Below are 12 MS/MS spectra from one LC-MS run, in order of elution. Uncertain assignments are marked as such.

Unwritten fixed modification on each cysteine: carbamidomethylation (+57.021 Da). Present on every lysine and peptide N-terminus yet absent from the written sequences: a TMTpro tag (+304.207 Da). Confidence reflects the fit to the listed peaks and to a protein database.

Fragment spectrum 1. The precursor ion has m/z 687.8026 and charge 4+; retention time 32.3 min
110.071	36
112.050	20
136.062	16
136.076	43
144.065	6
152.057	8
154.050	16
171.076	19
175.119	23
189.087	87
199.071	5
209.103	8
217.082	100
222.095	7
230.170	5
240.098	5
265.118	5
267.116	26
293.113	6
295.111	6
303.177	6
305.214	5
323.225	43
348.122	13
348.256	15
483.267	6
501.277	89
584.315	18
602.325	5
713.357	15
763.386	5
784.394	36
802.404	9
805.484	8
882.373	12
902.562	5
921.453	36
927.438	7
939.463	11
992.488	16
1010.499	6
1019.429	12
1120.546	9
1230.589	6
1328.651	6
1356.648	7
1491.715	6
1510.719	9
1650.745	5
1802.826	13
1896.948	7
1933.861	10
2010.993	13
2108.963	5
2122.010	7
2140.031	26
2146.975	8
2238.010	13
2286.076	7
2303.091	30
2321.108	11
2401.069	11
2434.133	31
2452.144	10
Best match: SEMYENSEQQQAHAET[Phospho]PTQR 90%
Peak assignments:
- 110.071: imm. H
- 136.076: imm. Y
- 175.119: y1
- 303.177: y2
- 305.214: tag ion
- 483.267: y4-18
- 501.277: y4
- 584.315: y5-98
- 713.357: y6-98
- 784.394: y7-98
- 882.373: y7
- 921.453: y8-98
- 992.488: y9-98
- 1019.429: y8
- 1120.546: y10-98

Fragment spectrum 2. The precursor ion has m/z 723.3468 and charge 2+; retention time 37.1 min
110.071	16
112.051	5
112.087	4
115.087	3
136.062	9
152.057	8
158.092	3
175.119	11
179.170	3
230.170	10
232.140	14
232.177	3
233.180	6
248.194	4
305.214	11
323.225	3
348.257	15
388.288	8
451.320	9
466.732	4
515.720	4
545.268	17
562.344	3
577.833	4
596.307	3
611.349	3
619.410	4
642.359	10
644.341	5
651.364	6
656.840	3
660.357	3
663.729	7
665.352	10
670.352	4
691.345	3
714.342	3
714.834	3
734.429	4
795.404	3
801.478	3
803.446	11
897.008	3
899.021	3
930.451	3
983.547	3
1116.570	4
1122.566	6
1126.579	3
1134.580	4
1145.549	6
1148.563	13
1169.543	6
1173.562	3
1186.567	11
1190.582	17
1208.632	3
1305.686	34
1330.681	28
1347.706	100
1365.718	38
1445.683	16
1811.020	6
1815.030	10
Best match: WSRS[Phospho]PSEGR 90%
Peak assignments:
- 112.087: imm. R-17
- 158.092: y1-17
- 175.119: y1
- 232.140: y2
- 305.214: tag ion
- 545.268: y5
- 714.342: precursor-18(2+)
- 714.834: precursor-17(2+)
- 734.429: b3
- 803.446: b4-98
- 1116.570: b7-98
- 1445.683: precursor

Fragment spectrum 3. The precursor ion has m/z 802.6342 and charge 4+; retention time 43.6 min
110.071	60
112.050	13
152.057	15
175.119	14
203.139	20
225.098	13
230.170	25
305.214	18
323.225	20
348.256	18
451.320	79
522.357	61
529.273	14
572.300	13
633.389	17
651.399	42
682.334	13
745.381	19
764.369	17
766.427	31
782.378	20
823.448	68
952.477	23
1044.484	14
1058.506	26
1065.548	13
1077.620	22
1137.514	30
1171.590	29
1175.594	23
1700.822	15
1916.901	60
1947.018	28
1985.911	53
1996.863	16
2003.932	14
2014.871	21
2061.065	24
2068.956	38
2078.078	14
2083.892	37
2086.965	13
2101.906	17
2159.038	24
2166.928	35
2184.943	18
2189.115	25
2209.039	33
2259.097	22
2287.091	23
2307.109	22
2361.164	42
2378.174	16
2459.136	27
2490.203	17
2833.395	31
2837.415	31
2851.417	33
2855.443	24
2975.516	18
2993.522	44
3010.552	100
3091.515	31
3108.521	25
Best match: S[Phospho]S[Phospho]SKDSRPSQAAGDNQGDEAK 25%; or S[Phospho]SS[Phospho]KDSRPSQAAGDNQGDEAK 15%; or SS[Phospho]S[Phospho]KDSRPSQAAGDNQGDEAK 15%; or S[Phospho]SSKDS[Phospho]RPSQAAGDNQGDEAK 5%
Positional isomers that this scan does not fully resolve.
Peak assignments for the first candidate:
- 305.214: tag ion
- 451.320: y1
- 522.357: y2
- 633.389: y3-18
- 651.399: y3
- 766.427: y4
- 823.448: y5
- 1065.548: y7
- 1175.594: b5-98
- 2159.038: b15-98
- 2287.091: b16-98
- 2459.136: b18-98

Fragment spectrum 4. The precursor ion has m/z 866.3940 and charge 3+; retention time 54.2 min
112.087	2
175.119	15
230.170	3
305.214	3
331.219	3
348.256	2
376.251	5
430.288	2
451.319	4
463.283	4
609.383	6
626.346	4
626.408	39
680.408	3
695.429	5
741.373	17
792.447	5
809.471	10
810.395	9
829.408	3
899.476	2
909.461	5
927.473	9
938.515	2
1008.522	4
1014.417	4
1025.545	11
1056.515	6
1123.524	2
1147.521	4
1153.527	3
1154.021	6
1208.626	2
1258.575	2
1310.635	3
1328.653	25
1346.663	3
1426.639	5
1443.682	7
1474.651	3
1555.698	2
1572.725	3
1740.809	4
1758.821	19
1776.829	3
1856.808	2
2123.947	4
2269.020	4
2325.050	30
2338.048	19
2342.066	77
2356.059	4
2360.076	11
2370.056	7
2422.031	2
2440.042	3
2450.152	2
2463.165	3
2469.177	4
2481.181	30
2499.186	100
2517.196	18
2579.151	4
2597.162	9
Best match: ASYDSVEDSSESENS[Phospho]PVVRR 99%
Peak assignments:
- 112.087: imm. R-17
- 175.119: y1
- 305.214: tag ion
- 331.219: y2
- 348.256: a1
- 376.251: b1
- 430.288: y3
- 463.283: b2
- 609.383: y5-17
- 626.346: b3
- 626.408: y5
- 695.429: y6-98
- 741.373: b4
- 809.471: y7-98
- 810.395: b5-18
- 899.476: a6
- 909.461: b6-18
- 927.473: b6
- 938.515: y8-98
- 1025.545: y9-98
- 1056.515: b7
- 1123.524: y9
- 1153.527: b8-18
- 1258.575: b9
- 1328.653: y12-98
- 1426.639: y12
- 1443.682: y13-98
- 1474.651: b11
- 1572.725: y14-98
- 1758.821: y16-98
- 1856.808: y16
- 2123.947: y19-98
- 2597.162: precursor

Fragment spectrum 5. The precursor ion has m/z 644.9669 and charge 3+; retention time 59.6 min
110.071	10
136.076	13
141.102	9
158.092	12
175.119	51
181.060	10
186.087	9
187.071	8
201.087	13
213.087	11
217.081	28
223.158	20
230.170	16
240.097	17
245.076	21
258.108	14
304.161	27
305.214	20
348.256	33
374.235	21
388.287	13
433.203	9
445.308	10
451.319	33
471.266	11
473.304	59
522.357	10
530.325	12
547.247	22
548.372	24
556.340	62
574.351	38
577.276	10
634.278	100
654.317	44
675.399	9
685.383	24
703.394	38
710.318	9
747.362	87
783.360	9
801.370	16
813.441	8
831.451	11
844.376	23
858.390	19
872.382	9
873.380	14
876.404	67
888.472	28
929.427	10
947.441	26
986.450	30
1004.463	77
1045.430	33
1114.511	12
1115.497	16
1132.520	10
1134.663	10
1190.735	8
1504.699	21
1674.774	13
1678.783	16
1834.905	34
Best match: S[Phospho]VTEQGAELSNEER 99%
Peak assignments:
- 158.092: y1-17
- 175.119: y1
- 186.087: int QG
- 201.087: int AE
- 240.097: int EQ-18
- 258.108: int EQ
- 304.161: y2
- 305.214: tag ion
- 433.203: y3
- 473.304: b2-98
- 547.247: y4
- 574.351: b3-98
- 634.278: y5
- 654.317: b3-18
- 703.394: b4-98
- 747.362: y6
- 783.360: b4-18
- 801.370: b4
- 831.451: b5-98
- 858.390: y7-18
- 876.404: y7
- 888.472: b6-98
- 929.427: b5
- 947.441: y8
- 986.450: b6
- 1004.463: y9
- 1114.511: y10-18
- 1115.497: y10-17
- 1132.520: y10

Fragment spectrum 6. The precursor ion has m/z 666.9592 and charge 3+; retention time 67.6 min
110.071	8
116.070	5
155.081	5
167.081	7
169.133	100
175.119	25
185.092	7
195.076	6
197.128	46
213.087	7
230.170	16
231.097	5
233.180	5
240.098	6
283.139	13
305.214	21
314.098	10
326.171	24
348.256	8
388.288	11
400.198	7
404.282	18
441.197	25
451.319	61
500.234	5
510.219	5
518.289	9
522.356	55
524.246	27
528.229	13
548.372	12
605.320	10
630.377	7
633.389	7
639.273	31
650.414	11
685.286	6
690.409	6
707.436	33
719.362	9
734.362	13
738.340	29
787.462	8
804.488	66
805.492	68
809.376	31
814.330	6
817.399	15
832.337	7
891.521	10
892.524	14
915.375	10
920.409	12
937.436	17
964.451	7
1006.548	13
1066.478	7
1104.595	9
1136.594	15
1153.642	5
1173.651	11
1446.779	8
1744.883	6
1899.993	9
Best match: SS[Phospho]GSETEQAVDFSDR 70%; or S[Phospho]SGSETEQAVDFSDR 25%
Positional isomers that this scan does not fully resolve.
Peak assignments for the first candidate:
- 175.119: y1
- 305.214: tag ion
- 518.289: b3-98
- 524.246: y4
- 605.320: b4-98
- 639.273: y5
- 685.286: b4-18
- 734.362: b5-98
- 738.340: y6
- 809.376: y7
- 814.330: b5-18
- 832.337: b5
- 915.375: b6-18
- 920.409: y8-17
- 937.436: y8
- 964.451: b7-98
- 1066.478: y9

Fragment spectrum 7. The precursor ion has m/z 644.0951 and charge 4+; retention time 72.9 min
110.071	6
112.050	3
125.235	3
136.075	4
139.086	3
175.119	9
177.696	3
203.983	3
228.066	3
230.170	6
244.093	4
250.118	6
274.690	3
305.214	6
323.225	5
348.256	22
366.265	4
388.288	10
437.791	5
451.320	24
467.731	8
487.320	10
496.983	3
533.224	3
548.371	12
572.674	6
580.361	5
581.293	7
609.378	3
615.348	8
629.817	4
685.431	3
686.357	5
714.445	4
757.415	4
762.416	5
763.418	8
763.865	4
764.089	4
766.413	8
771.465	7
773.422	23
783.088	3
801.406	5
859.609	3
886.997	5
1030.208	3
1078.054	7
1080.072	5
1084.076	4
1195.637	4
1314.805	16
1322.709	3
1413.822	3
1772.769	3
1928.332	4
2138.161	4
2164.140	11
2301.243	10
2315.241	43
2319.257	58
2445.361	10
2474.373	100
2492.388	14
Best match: S[Phospho]SSRDDNLPLTEAVRPK 45%; or SS[Phospho]SRDDNLPLTEAVRPK 30%; or SSS[Phospho]RDDNLPLTEAVRPK 20%
Positional isomers that this scan does not fully resolve.
Peak assignments for the first candidate:
- 274.690: y2(2+)
- 305.214: tag ion
- 437.791: y5(2+)
- 451.320: y1
- 467.731: b6-98(2+)
- 548.371: y2
- 581.293: b8-98(2+)
- 609.378: y8(2+)
- 629.817: b9-98(2+)
- 686.357: b10-98(2+)
- 714.445: y10(2+)
- 771.465: y11(2+)
- 801.406: b12-98(2+)
- 1314.805: y9

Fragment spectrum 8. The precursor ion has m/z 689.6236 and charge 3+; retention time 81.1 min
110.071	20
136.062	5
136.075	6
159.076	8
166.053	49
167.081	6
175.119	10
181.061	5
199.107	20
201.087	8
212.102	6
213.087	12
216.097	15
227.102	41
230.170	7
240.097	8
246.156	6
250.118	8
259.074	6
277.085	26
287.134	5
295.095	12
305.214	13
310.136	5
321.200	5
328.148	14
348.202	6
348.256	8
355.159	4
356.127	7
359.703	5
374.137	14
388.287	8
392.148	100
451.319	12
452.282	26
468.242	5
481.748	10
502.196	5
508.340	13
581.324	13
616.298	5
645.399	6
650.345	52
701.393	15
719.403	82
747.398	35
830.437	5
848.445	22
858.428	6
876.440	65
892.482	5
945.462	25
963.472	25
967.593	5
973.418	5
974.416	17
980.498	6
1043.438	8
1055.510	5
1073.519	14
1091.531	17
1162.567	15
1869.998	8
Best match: FES[Phospho]PESQASAEQPEM[Oxidation] 99%
Peak assignments:
- 159.076: int AS
- 166.053: y1
- 199.107: int PE-28
- 201.087: int AE
- 216.097: int SQ
- 227.102: int PE
- 277.085: y2-18
- 287.134: int SQA
- 295.095: y2
- 305.214: tag ion
- 328.148: y3-64
- 355.159: int EQP
- 374.137: y3-18
- 392.148: y3
- 452.282: b1
- 502.196: y4-18
- 581.324: b2
- 650.345: b3-98
- 747.398: b4-98
- 876.440: b5-98
- 963.472: b6-98
- 974.416: b5
- 1043.438: b6-18
- 1091.531: b7-98
- 1162.567: b8-98

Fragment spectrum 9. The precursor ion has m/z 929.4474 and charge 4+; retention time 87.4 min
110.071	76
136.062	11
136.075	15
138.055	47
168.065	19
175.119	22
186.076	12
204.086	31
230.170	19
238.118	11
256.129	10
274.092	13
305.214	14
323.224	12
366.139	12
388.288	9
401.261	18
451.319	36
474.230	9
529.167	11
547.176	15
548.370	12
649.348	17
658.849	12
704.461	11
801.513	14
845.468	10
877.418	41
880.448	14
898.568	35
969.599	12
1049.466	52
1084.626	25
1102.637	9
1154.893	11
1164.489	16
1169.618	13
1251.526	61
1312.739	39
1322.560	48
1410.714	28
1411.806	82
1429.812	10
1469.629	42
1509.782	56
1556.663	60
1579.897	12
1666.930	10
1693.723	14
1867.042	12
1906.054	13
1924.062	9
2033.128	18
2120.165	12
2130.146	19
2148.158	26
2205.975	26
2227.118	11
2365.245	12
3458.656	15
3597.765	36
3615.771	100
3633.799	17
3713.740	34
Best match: KYS[Phospho]DVEVPASVTGHSFASDGDSGTCSPLR 99%
Peak assignments:
- 110.071: imm. H
- 136.075: imm. Y
- 175.119: y1
- 238.118: int PAS-18
- 256.129: int PAS
- 305.214: tag ion
- 877.418: y8
- 969.599: b3-98
- 1049.466: y10
- 1084.626: b4-98
- 1164.489: y11
- 1251.526: y12
- 1312.739: b6-98
- 1322.560: y13
- 1410.714: b6
- 1411.806: b7-98
- 1469.629: y14
- 1509.782: b7
- 1556.663: y15
- 1579.897: b9-98
- 1666.930: b10-98
- 1693.723: y16
- 1867.042: b12-98
- 1924.062: b13-98
- 2148.158: b15-98
- 2205.975: y22

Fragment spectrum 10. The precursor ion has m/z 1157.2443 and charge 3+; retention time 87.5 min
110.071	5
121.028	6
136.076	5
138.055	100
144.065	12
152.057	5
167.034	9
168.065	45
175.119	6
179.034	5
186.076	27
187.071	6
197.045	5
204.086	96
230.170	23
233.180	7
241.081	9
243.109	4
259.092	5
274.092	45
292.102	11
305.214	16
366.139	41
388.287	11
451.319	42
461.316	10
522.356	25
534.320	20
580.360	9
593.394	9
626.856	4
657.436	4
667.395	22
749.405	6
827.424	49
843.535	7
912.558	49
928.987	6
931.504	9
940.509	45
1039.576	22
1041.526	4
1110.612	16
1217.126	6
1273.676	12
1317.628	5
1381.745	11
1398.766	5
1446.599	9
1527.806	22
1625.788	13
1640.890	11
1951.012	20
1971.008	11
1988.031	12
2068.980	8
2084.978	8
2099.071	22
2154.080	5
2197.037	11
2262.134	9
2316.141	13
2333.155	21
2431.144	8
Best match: RPVSVS[Phospho]PSSSQEISENQYAVICSEK 75%; or RPVSVSPSS[Phospho]SQEISENQYAVICSEK 10%; or RPVSVSPSSS[Phospho]QEISENQYAVICSEK 10%; or RPVSVSPS[Phospho]SSQEISENQYAVICSEK 5%
Positional isomers that this scan does not fully resolve.
Peak assignments for the first candidate:
- 136.076: imm. Y
- 243.109: int NQ
- 305.214: tag ion
- 451.319: y1
- 461.316: b1
- 580.360: y2
- 657.436: b3
- 667.395: y3
- 827.424: y4
- 843.535: b5
- 912.558: b6-98
- 928.987: b15-98(2+)
- 940.509: y5
- 1039.576: y6
- 1110.612: y7
- 1273.676: y8
- 1398.766: b11-98
- 1527.806: b12-98
- 1625.788: b12
- 1640.890: b13-98
- 1971.008: b16-98
- 2068.980: b16
- 2099.071: b17-98
- 2197.037: b17
- 2262.134: b18-98
- 2333.155: b19-98
- 2431.144: b19

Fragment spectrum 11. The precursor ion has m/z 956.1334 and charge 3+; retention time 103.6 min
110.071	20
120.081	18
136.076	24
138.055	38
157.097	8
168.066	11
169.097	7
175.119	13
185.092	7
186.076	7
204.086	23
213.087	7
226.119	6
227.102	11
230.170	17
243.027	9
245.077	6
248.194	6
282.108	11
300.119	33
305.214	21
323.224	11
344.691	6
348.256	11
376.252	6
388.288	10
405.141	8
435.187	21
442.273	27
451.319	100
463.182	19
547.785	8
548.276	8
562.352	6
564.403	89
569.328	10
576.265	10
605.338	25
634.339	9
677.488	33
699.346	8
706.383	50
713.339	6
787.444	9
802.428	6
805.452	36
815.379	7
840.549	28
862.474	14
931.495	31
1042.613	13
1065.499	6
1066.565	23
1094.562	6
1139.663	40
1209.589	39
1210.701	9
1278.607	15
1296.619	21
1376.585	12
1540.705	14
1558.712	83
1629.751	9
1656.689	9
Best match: HYTVGS[Phospho]YDSFDAPSDYIIK 98%
Peak assignments:
- 110.071: imm. H
- 120.081: imm. F
- 136.076: imm. Y
- 157.097: int VG
- 169.097: int AP
- 185.092: int PS
- 282.108: int PSD-18
- 300.119: int PSD
- 305.214: tag ion
- 344.691: b3-18(2+)
- 442.273: b1
- 451.319: y1
- 463.182: int PSDY
- 547.785: b7-98(2+)
- 564.403: y2
- 576.265: int PSDYI
- 605.338: b2
- 677.488: y3
- 706.383: b3
- 787.444: b4-18
- 805.452: b4
- 815.379: b12-98(2+)
- 840.549: y4
- 862.474: b5
- 931.495: b6-98
- 1042.613: y6
- 1094.562: b7-98
- 1139.663: y7
- 1209.589: b8-98
- 1210.701: y8
- 1296.619: b9-98
- 1376.585: b9-18
- 1558.712: b11-98
- 1629.751: b12-98
- 1656.689: b11

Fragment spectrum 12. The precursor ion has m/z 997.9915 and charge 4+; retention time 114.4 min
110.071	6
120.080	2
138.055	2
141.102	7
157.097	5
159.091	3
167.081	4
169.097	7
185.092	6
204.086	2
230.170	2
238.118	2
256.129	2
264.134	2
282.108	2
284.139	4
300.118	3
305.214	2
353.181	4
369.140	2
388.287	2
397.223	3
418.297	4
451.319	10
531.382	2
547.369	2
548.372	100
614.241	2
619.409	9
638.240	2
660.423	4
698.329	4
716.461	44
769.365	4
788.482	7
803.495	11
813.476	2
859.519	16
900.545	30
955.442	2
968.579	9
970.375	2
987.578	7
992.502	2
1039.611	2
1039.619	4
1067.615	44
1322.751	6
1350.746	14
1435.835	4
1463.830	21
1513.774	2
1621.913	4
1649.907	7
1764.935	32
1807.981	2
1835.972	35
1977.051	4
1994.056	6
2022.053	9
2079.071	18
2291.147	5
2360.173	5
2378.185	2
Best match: LLEQAHAPWLWDAWGPDSPSDS[Phospho]SASPSPAPK 25%; or LLEQAHAPWLWDAWGPDSPS[Phospho]DSSASPSPAPK 25%; or LLEQAHAPWLWDAWGPDSPSDSS[Phospho]ASPSPAPK 25%; or LLEQAHAPWLWDAWGPDS[Phospho]PSDSSASPSPAPK 15%
Positional isomers that this scan does not fully resolve.
Peak assignments for the first candidate:
- 110.071: imm. H
- 141.102: int AP-28
- 157.097: int SP-28
- 159.091: imm. W
- 167.081: int SP-18
- 169.097: int AP
- 185.092: int SP
- 238.118: int ASP-18
- 256.129: int ASP
- 282.108: int PDS-18
- 284.139: int PW
- 300.118: int PDS
- 305.214: tag ion
- 353.181: int PSPA
- 397.223: int PWL
- 418.297: b1
- 451.319: y1
- 531.382: b2
- 548.372: y2
- 619.409: y3
- 660.423: b3
- 698.329: int PWLWD
- 716.461: y4
- 769.365: int PWLWDA
- 788.482: b4
- 803.495: y5
- 859.519: b5
- 900.545: y6
- 987.578: y7
- 1039.619: a7
- 1067.615: b7
- 1322.751: a9
- 1350.746: b9
- 1435.835: a10
- 1463.830: b10
- 1513.774: y13-98
- 1621.913: a11
- 1649.907: b11
- 1764.935: b12
- 1807.981: a13
- 1835.972: b13
- 1994.056: a14
- 2022.053: b14
- 2079.071: b15
- 2291.147: b17
- 2360.173: b18-18
- 2378.185: b18

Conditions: The biological source of the sample is Rattus norvegicus. The sample: material: hippocampus; time: aged (70 weeks old at start); extract: phosphopeptide enrichment; tmt mix: ethanol gavage and water gavage rats; fraction: 11. Protein cleavage by trypsin. Run on Q Exactive HF.